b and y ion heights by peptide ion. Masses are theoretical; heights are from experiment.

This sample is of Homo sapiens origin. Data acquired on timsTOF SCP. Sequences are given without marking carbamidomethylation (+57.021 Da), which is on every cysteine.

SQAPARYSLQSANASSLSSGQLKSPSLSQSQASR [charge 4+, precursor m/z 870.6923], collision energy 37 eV
216.098;18 <b2>
287.135;51 <b3>
461.247;17 <y4>
530.773;86 <y10²⁺>
548.279;47 <y5>
551.786;82 <b10²⁺>
574.289;48 <y11²⁺>
595.302;75 <b11²⁺>
630.820;25 <b12²⁺>
676.337;19 <y6>
687.842;33 <b13²⁺>
723.360;46 <b14²⁺>
763.369;51 <y7>
766.876;63 <b15²⁺>
787.418;69 <y15²⁺>
830.934;50 <y16²⁺>
861.421;41 <b8>
866.934;71 <b17²⁺>
874.450;55 <y17²⁺>
910.450;52 <b18²⁺>
930.992;58 <y18²⁺>
974.505;49 <b9>
974.508;26 <y19²⁺>
1018.024;100 <y20²⁺>
1053.543;39 <y21²⁺>
1060.538;20 <y10>
1102.564;51 <b10>
1103.048;46 <b22²⁺>
1110.564;65 <y22²⁺>
1147.570;35 <y11>
1275.665;51 <y12>

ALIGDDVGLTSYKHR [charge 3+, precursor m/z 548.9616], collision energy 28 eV
298.213;18 <b3>
312.178;44 <y2>
345.688;28 <y5²⁺>
355.234;33 <b4>
396.212;24 <y6²⁺>
440.273;30 <y3>
452.754;25 <y7²⁺>
481.264;64 <y8²⁺>
530.799;29 <y9²⁺>
585.288;7 <b6>
588.312;36 <y10²⁺>
603.336;35 <y4>
645.826;46 <y11²⁺>
667.354;20 <b13²⁺>
674.336;100 <y12²⁺>
684.356;8 <b7>
690.368;37 <y5>
730.878;44 <y13²⁺>
787.420;14 <y14²⁺>
791.416;88 <y6>
904.500;14 <y7>
961.521;33 <y8>
1175.617;17 <y10>
1347.665;17 <y12>

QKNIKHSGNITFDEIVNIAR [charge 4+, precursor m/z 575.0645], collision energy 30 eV
246.156;30 <y2>
343.221;32 <y6²⁺>
359.240;33 <y3>
371.204;30 <b3>
447.251;37 <b8²⁺>
473.283;79 <y4>
484.288;23 <b4>
504.273;37 <b9²⁺>
538.790;42 <y9²⁺>
560.815;33 <b10²⁺>
572.352;100 <y5>
611.339;37 <b11²⁺>
612.383;11 <b5>
685.436;48 <y6>
742.386;25 <b13²⁺>
806.908;34 <b14²⁺>
814.478;15 <y7>
893.495;21 <b8>
929.505;21 <y8>
1007.538;14 <b9>
1076.573;9 <y9>

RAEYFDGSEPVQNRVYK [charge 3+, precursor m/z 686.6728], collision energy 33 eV
310.176;97 <y2>
357.188;52 <b3>
391.677;49 <b6²⁺>
404.227;100 <y6²⁺>
409.245;46 <y3>
453.761;55 <y7²⁺>
502.288;56 <y8²⁺>
520.251;23 <b4>
565.346;79 <y4>
638.836;79 <y11²⁺>
667.320;44 <b5>
679.389;79 <y5>
690.315;26 <b12²⁺>
696.349;55 <y12²⁺>
782.347;94 <b6>
807.447;85 <y6>
839.368;100 <b7>
874.921;89 <b15²⁺>
906.516;30 <y7>
915.936;73 <y15²⁺>
926.400;35 <b8>
1003.568;56 <y8>
1055.443;57 <b9>

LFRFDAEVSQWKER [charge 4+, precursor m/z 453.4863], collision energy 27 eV
304.162;27 <y2>
309.672;68 <y4²⁺>
417.217;49 <y6²⁺>
417.261;50 <b3>
432.257;100 <y3>
531.272;24 <y8²⁺>
618.336;61 <y4>
679.356;25 <b5>
746.394;34 <y5>
833.426;19 <y6>
879.436;11 <b7>
932.495;12 <y7>
1061.537;29 <y8>
1065.536;6 <b9>

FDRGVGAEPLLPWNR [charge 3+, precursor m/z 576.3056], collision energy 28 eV
286.651;41 <y4²⁺>
343.193;42 <y5²⁺>
416.701;73 <b8²⁺>
448.261;26 <y7²⁺>
465.227;48 <b9²⁺>
475.241;100 <y3>
476.225;57 <b4>
521.769;40 <b10²⁺>
548.301;21 <y9²⁺>
572.294;77 <y4>
575.294;63 <b5>
578.311;15 <b11²⁺>
632.315;27 <b6>
685.378;63 <y5>
703.352;22 <b7>
798.462;14 <y6>
832.395;55 <b8>
895.515;28 <y7>
929.448;24 <b9>
1042.532;13 <b10>
1155.616;17 <b11>

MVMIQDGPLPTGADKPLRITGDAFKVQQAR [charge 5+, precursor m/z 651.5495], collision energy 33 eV
231.116;100 <b2>
301.174;55 <y5²⁺>
362.157;85 <b3>
365.222;32 <y6²⁺>
374.215;32 <y3>
438.756;71 <y7²⁺>
474.275;60 <y8²⁺>
475.241;27 <b4>
502.273;45 <y4>
560.299;32 <y10²⁺>
601.342;35 <y5>
603.299;35 <b5>
667.365;26 <y12²⁺>
718.326;35 <b6>
729.437;18 <y6>
745.415;23 <y13²⁺>
775.348;61 <b7>
777.886;35 <b15²⁺>
850.484;35 <y15²⁺>
872.400;57 <b8>
876.505;32 <y7>
914.531;57 <y16²⁺>
947.542;16 <y8>
1017.547;22 <b19²⁺>
1036.074;25 <y19²⁺>
1119.591;14 <y10>
1220.638;13 <y11>

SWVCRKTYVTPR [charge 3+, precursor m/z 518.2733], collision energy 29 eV
272.172;20 <y2>
274.119;69 <b2>
373.187;25 <b3>
373.219;29 <y3>
409.211;30 <b6²⁺>
432.751;35 <y7²⁺>
472.288;29 <y4>
510.801;19 <y8²⁺>
541.266;30 <b8²⁺>
590.800;33 <b9²⁺>
590.816;60 <y9²⁺>
635.351;42 <y5>
640.351;100 <y10²⁺>
689.319;11 <b5>
733.390;26 <y11²⁺>
736.399;20 <y6>
817.414;19 <b6>
864.494;16 <y7>

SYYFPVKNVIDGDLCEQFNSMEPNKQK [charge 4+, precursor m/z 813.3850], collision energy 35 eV
251.103;78 <b2>
275.171;56 <y2>
403.266;43 <y3>
414.166;72 <b3>
443.229;73 <b7²⁺>
481.242;98 <y8²⁺>
500.250;21 <b8²⁺>
517.309;35 <y4>
538.264;37 <y9²⁺>
561.234;25 <b4>
606.327;44 <b10²⁺>
611.798;67 <y10²⁺>
614.362;66 <y5>
658.287;37 <b5>
675.827;40 <y11²⁺>
692.351;49 <b12²⁺>
740.348;100 <y12²⁺>
743.405;55 <y6>
757.356;41 <b6>
820.364;35 <y13²⁺>
874.445;35 <y7>
876.906;10 <y14²⁺>
886.422;51 <b15²⁺>
934.419;67 <y15²⁺>
962.930;49 <y16²⁺>
999.493;44 <b8>
1020.443;59 <y17²⁺>
1075.520;51 <y9>
1076.985;20 <y18²⁺>
1098.562;19 <b9>

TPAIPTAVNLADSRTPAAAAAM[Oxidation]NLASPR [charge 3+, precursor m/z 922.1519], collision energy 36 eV
199.108;29 <b2>
270.145;61 <b3>
272.166;45 <y5²⁺>
359.204;21 <y3>
383.229;100 <b4>
402.705;30 <y7²⁺>
438.224;28 <y8²⁺>
652.366;19 <b7>
754.907;13 <b15²⁺>
800.915;4 <y16²⁺>
909.989;26 <b19²⁺>
1007.510;13 <y20²⁺>
1191.613;18 <y24²⁺>
1256.642;16 <y13>

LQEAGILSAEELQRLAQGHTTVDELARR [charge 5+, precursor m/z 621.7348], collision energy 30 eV
242.150;37 <b2>
322.696;62 <y5²⁺>
371.193;38 <b3>
499.251;59 <b5>
530.791;59 <y9²⁺>
612.335;10 <b6>
644.384;32 <y5>
691.862;100 <y12²⁺>
727.379;42 <y13²⁺>
759.411;92 <y6>
783.921;49 <y14²⁺>
959.527;37 <y8>